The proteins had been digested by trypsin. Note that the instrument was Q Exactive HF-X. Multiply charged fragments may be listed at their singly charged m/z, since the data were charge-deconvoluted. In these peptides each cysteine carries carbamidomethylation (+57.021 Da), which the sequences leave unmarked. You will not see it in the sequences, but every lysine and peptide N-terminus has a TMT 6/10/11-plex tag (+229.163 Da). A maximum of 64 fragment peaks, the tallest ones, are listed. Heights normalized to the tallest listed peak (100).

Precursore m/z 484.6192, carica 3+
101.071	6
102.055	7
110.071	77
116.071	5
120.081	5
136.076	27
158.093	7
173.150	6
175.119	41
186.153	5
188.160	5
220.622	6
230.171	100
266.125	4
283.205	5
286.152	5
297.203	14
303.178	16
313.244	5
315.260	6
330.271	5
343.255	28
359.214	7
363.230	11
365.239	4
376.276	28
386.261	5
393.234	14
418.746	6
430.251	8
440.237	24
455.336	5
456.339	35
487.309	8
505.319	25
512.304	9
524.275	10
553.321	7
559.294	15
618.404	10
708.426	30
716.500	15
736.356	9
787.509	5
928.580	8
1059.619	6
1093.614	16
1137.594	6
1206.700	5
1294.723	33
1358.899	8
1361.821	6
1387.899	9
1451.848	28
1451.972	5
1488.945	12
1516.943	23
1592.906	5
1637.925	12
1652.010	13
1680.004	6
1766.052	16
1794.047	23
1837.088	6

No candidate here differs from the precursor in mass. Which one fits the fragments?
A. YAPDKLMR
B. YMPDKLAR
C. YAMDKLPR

B = YMPDKLAR. Count of matched b and y ions: 3 for A, 9 for B and 3 for C.

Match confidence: 0.99
Fragment ions: [(230.171, "tag ion"), (175.119, "y1"), (1451.848, "precursor"), (136.076, "imm(Y)"), (1093.614, "b5"), (716.500, "y4"), (393.234, "b1"), (524.275, "b2"), (736.356, "b4"), (928.580, "y6"), (158.093, "y1-NH3"), (1059.619, "y7"), (1206.700, "b6"), (365.239, "a1")]